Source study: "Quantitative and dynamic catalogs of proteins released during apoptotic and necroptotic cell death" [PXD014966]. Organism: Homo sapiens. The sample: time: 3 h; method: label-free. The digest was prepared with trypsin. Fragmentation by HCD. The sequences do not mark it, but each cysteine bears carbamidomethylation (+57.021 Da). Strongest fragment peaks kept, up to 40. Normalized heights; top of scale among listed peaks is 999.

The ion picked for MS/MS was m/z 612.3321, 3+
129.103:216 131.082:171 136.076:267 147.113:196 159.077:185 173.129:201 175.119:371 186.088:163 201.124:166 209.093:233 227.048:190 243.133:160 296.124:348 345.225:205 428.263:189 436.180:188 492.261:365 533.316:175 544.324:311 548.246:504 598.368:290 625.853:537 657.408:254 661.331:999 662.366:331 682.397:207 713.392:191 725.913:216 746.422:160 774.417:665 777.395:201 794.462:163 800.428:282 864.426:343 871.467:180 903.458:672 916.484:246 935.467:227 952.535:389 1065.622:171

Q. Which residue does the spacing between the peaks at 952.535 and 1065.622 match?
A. The gap equals 113.087 and corresponds to leucine or isoleucine (L/I), which has a residue mass of 113.084.

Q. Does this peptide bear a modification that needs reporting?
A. The answer is no.

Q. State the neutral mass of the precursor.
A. 1833.974 Da, obtained as 3 × (m/z − 1.00728).

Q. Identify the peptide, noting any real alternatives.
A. EPSASLGQLGTHLAQLGR, confident

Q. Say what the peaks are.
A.
- 175.119: y1
- 345.225: y3
- 544.324: y5
- 657.408: y6
- 794.462: y7
- 952.535: y9
- 1065.622: y10
- 533.316: y10++
- 625.853: y12++
- 682.397: y13++
- 725.913: y14++
- 209.093: b2-H2O
- 296.124: b3-H2O
Likely interfering peptide: RFDEILEASDGIM[+15.9949]VAR (3+, m/z 613.31): y4 492.261, b4 548.246, b5 661.331, y6 662.366, b6 774.417, y7 777.395, y8 864.426, b7 903.458, y9 935.467